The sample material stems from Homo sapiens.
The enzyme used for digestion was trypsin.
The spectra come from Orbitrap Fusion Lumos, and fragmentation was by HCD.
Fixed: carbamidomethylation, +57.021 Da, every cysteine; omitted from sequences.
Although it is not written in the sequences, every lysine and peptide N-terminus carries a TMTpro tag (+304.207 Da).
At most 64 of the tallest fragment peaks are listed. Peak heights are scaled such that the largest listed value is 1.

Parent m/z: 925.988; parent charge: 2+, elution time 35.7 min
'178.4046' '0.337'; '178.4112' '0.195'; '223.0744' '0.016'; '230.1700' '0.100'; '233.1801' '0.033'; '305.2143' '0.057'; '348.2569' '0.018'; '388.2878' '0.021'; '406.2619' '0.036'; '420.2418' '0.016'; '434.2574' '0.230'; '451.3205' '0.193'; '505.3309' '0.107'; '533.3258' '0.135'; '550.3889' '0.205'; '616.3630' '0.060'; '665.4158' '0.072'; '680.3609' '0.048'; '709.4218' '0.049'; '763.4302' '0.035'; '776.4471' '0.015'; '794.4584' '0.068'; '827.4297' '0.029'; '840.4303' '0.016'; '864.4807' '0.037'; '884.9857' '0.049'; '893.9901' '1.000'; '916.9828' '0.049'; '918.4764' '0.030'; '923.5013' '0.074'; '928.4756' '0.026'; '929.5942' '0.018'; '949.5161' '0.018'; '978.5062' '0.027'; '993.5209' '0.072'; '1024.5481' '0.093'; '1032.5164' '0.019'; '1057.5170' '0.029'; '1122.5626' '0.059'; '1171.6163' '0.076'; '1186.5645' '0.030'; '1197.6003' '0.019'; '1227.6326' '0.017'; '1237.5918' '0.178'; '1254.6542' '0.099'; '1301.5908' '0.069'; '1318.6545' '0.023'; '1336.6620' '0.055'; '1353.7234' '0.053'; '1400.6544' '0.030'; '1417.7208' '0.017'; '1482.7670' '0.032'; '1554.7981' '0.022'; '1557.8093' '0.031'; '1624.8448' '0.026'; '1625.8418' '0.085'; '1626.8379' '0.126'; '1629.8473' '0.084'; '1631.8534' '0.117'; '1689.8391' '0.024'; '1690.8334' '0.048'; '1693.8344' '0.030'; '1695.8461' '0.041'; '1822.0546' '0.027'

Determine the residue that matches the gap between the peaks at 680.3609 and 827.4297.
A residue mass of 147.0684, that of phenylalanine (F), matches the observed gap of 147.0688.

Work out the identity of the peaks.
451.3205 (y1 +K), 550.3889 (y2 +V), 665.4158 (y3 +D), 794.4584 (y4 +E), 923.5013 (y5 +E), 1024.5481 (y6 +T), 1171.6163 (y7 +F), 1318.6545 (y8 +M[+15.9949]), 1417.7208 (y9 +V), 434.2574 (b1 +E), 533.3258 (b2 +V), 680.3609 (b3 +M[+15.9949]), 827.4297 (b4 +F), 928.4756 (b5 +T), 1057.5170 (b6 +E), 1186.5645 (b7 +E), 1301.5908 (b8 +D), 1400.6544 (b9 +V), 776.4471 (y4-H2O), 1254.6542 (y8-CH4SO), 1353.7234 (y9-CH4SO), 616.3630 (b3-CH4SO), 763.4302 (b4-CH4SO), 864.4807 (b5-CH4SO), 993.5209 (b6-CH4SO), 1122.5626 (b7-CH4SO), 1237.5918 (b8-CH4SO), 1336.6620 (b9-CH4SO), 406.2619 (a1), 505.3309 (a2), 893.9901 (prec-CH4SO^2), 916.9828 (prec-H2O^2), 305.2143 (whole tag)

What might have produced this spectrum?
EVM[+15.9949]FTEEDVK, 0.99

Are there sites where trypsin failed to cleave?
Missed sites: 0.

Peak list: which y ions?
y1, y2, y3, y4, y5, y6, y7, y8 and y9.